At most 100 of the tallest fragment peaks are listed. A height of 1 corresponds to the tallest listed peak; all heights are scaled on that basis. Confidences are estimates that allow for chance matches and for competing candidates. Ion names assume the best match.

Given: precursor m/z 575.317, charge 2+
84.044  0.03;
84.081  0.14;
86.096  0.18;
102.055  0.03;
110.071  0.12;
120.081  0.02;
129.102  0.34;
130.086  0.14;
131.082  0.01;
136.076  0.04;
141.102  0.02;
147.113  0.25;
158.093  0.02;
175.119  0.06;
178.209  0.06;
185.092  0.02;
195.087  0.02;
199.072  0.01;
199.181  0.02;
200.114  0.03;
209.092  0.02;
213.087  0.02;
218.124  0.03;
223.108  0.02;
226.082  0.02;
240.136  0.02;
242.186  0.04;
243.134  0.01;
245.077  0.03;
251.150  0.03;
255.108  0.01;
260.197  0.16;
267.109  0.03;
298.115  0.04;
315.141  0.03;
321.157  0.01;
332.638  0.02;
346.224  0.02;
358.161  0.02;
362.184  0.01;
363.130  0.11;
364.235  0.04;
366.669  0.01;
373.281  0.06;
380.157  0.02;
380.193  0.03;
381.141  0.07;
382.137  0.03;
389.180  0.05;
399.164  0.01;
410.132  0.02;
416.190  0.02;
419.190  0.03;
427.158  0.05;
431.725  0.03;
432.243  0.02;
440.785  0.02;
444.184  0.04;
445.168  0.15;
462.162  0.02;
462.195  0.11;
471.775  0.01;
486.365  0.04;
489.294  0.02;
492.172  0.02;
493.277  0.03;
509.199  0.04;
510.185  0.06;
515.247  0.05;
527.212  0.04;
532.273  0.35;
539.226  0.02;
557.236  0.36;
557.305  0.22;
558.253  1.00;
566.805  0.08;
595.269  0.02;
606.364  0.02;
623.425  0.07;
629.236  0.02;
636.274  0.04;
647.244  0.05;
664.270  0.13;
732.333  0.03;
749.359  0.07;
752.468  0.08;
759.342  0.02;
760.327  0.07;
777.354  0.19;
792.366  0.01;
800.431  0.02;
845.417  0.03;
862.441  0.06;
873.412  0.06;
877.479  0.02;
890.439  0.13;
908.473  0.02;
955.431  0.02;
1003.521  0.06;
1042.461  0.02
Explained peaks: -
Match: no reliable match
Neutral mass: 1148.619 Da

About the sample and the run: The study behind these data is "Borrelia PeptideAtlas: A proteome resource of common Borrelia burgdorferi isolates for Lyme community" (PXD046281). The sample under study is from Borreliella burgdorferi. Recorded for this sample: run type: fraction series; strain: B31-5A4; extract: total proteome, high pH reversed-phase fractionation; fraction: fraction 1.